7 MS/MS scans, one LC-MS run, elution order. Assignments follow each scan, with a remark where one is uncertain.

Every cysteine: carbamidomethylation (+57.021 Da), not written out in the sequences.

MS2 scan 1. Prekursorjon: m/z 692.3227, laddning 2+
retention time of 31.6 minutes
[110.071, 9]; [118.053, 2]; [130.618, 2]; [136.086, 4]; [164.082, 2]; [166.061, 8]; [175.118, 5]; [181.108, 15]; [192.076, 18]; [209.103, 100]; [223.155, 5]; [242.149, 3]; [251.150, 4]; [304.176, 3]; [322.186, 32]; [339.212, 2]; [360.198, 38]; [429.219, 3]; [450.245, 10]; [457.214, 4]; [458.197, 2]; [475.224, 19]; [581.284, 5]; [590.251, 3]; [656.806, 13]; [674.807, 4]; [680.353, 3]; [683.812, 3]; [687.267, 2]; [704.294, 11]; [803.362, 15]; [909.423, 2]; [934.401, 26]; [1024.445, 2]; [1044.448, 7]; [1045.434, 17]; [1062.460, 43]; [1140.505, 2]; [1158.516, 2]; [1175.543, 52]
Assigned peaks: 110.071 -> immonium H, 175.118 -> y1, 181.108 -> a2, 209.103 -> b2, 223.155 -> internal HI-CO, 242.149 -> internal IQ, 251.150 -> internal HI, 304.176 -> b3-H2O, 322.186 -> b3, 360.198 -> y3, 450.245 -> b4, 457.214 -> y4-H2O, 458.197 -> y4-NH3, 475.224 -> y4, 581.284 -> b5, 590.251 -> y5, 656.806 -> y11 2+, 680.353 -> b6, 683.812 -> prec-NH3 2+, 687.267 -> y6-NH3, 704.294 -> y6, 803.362 -> y7, 909.423 -> b8, 934.401 -> y8, 1024.445 -> b9, 1044.448 -> y9-H2O, 1045.434 -> y9-NH3, 1062.460 -> y9, 1158.516 -> y10-NH3, 1175.543 -> y10
Rank 1: AHIQMVNDN(+0.98)GQR
Confidence in the match: confident, 99%
Molecular formula: C55H90N20O20S
Precursor mass error: -3.8 ppm
Share of listed intensity explained: 91%
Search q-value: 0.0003
Precursor neutral mass: 1382.631 Da

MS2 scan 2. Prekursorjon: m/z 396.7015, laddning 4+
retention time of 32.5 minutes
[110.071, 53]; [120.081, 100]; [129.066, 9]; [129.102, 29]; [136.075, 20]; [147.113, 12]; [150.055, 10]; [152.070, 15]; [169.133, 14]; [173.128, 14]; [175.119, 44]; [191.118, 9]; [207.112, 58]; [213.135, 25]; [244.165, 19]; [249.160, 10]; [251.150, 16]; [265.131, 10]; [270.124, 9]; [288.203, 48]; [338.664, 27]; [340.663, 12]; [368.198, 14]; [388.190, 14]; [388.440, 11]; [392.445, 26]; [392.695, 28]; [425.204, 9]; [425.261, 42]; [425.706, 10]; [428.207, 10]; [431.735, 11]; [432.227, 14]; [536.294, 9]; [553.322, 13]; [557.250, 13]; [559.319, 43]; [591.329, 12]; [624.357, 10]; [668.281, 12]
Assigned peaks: 110.071 -> immonium H, 120.081 -> immonium F, 175.119 -> y1, 213.135 -> y3 2+, 251.150 -> internal HL, 288.203 -> y2, 368.198 -> y6 2+, 392.445 -> prec-NH3 4+, 392.695 -> prec-NH3 4+ isotope, 425.204 -> b6 2+, 425.261 -> y3, 428.207 -> b3-NH3, 432.227 -> y7 2+, 536.294 -> y4-NH3, 553.322 -> y4, 557.250 -> b4-NH3, 624.357 -> y5
Rank 1: CRKEFQQ(-17.03)AQHLR
Confidence in the match: likely, 75%
Other possibilities: none of these, unlikely, 25%
Precursor neutral mass: 1582.777 Da

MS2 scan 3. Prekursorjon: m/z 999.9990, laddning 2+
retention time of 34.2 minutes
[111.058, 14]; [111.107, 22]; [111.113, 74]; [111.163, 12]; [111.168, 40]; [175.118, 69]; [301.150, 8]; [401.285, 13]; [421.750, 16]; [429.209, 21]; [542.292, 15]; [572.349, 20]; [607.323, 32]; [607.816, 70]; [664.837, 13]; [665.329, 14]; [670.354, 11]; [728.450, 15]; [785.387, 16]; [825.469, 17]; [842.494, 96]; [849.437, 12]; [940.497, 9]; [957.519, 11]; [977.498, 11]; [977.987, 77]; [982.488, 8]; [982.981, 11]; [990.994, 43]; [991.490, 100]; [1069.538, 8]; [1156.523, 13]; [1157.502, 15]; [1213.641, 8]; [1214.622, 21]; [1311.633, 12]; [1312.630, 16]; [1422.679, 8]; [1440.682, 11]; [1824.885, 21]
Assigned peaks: 175.118 -> y1, 301.150 -> b3, 401.285 -> y3, 429.209 -> b4, 542.292 -> b5, 572.349 -> y5, 607.816 -> y10 2+, 665.329 -> y11 2+, 670.354 -> b6, 728.450 -> y6, 825.469 -> y7-NH3, 842.494 -> y7, 940.497 -> y8-NH3, 957.519 -> y8, 990.994 -> prec-H2O 2+, 991.490 -> prec-NH3 2+, 1069.538 -> y9-NH3, 1157.502 -> b10, 1214.622 -> y10, 1311.633 -> y11-H2O, 1312.630 -> y11-NH3, 1440.682 -> y12-NH3, 1824.885 -> b16
Rank 1: TAQQLQN(+0.98)QQ(+0.98)DNRGNIIR
Confidence in the match: probable, 90%
Other possibilities: TAQQLQN(+0.98)Q(+0.98)QDNRGNIIR, unlikely, 5%
Molecular formula: C80H135N29O31
Precursor mass error: -2.2 ppm
Share of listed intensity explained: 62%
Precursor neutral mass: 1997.983 Da

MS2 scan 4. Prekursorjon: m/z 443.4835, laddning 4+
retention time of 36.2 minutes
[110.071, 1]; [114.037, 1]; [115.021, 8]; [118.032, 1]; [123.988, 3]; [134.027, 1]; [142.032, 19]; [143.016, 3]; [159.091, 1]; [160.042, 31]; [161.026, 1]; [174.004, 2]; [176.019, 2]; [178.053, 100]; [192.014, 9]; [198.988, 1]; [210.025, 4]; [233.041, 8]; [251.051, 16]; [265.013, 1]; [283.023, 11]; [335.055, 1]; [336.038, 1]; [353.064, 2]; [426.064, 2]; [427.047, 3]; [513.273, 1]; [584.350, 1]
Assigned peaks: 110.071 -> immonium H, 159.091 -> immonium W, 513.273 -> b5, 584.350 -> y5
Rank 1: GGRIEVWDHHAPQLR
Confidence in the match: possible, 50%
Other possibilities: none of these, possible, 50%
Precursor neutral mass: 1769.905 Da

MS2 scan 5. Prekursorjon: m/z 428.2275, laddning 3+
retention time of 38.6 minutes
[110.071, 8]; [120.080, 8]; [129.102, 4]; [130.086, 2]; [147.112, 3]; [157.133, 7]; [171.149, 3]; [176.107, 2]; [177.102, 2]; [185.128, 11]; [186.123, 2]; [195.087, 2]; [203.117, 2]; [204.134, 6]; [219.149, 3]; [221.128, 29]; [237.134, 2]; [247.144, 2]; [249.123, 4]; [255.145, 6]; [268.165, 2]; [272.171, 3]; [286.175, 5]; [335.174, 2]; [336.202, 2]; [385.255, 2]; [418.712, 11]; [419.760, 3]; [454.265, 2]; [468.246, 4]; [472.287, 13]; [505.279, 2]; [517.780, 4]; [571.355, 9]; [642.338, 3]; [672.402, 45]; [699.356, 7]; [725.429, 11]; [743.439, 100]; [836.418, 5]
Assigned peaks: 110.071 -> immonium H, 120.080 -> immonium F, 129.102 -> y1-H2O, 130.086 -> y1-NH3, 147.112 -> y1, 186.123 -> y2-H2O, 204.134 -> y2, 221.128 -> a2, 249.123 -> b2, 335.174 -> y3, 336.202 -> internal VVH, 418.712 -> y8 2+, 468.246 -> y9 2+, 505.279 -> y5, 517.780 -> y10 2+, 642.338 -> y6, 699.356 -> y7, 836.418 -> y8
Rank 1: TFVVHGHGLMGK
Confidence in the match: confident, 99%
Molecular formula: C58H91N17O14S
Precursor mass error: -3.5 ppm
Share of listed intensity explained: 31%
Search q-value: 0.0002
Precursor neutral mass: 1281.661 Da
Specificity: one end was not made by the enzyme

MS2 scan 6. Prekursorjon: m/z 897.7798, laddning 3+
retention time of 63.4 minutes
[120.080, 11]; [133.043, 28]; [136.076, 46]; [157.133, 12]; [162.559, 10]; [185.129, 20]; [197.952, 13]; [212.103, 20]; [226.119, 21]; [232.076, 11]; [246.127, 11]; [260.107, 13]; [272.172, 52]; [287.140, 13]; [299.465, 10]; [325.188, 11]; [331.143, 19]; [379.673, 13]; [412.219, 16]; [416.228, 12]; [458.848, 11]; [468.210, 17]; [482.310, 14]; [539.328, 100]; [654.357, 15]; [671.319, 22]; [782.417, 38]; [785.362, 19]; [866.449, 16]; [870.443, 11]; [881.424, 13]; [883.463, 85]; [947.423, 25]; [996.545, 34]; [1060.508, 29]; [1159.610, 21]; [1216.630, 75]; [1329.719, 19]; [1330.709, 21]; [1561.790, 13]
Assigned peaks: 133.043 -> immonium C(cam), 136.076 -> immonium Y, 157.133 -> a2, 185.129 -> b2, 232.076 -> internal AC, 272.172 -> y2, 331.143 -> internal CIG, 482.310 -> y4, 539.328 -> y5, 654.357 -> y6, 671.319 -> b7-H2O, 782.417 -> y7, 883.463 -> y8, 947.423 -> b10, 996.545 -> y9, 1060.508 -> b11, 1159.610 -> y10, 1216.630 -> y11, 1329.719 -> y12
Rank 1: ALSCGTVSGNLAACIGYLTQN(+0.98)GPLPR
Confidence in the match: confident, 99%
Molecular formula: C114H187N33O38S2
Precursor mass error: +0.7 ppm
Share of listed intensity explained: 69%
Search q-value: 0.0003
Precursor neutral mass: 2690.318 Da

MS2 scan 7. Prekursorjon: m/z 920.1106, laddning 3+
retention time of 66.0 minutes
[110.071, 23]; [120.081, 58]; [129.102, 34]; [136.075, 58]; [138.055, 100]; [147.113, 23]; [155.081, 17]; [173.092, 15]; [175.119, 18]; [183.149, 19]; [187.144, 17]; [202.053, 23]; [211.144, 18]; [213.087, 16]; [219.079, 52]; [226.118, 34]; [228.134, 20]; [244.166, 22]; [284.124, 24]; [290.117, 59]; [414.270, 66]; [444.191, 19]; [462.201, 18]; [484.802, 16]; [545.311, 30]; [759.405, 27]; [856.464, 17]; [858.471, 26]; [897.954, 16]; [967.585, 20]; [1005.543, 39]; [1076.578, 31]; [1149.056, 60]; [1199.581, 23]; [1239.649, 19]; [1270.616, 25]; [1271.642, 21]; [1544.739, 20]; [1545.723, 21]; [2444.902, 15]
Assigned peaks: 120.081 -> immonium F, 129.102 -> y1-H2O, 136.075 -> immonium Y, 147.113 -> y1, 155.081 -> b2-CH4SO, 173.092 -> internal AT, 219.079 -> b2, 226.118 -> b3-CH4SO, 284.124 -> internal PAD, 290.117 -> b3, 414.270 -> y4, 444.191 -> b5-H2O, 462.201 -> b5, 545.311 -> y5, 759.405 -> y7, 858.471 -> y8, 1005.543 -> y9, 1076.578 -> y10, 1149.056 -> y21 2+, 1199.581 -> y22 2+, 1239.649 -> y11, 1270.616 -> y24 2+, 1544.739 -> y14
Rank 1: AM(+15.99)AATPADVIEQPDAYAFVVDMPGIK plus a sodium ion in place of a proton (+21.982 Da), site not determined
Confidence in the match: probable, 90%
Precursor neutral mass: 2757.310 Da

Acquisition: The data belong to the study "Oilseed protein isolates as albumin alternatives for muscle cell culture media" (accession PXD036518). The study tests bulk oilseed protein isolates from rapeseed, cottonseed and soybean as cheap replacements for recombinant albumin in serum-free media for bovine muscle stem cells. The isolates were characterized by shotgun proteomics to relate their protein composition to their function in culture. Digestion of the proteins employed trypsin. The spectra come from Orbitrap Exploris 480, and fragmentation was by HCD.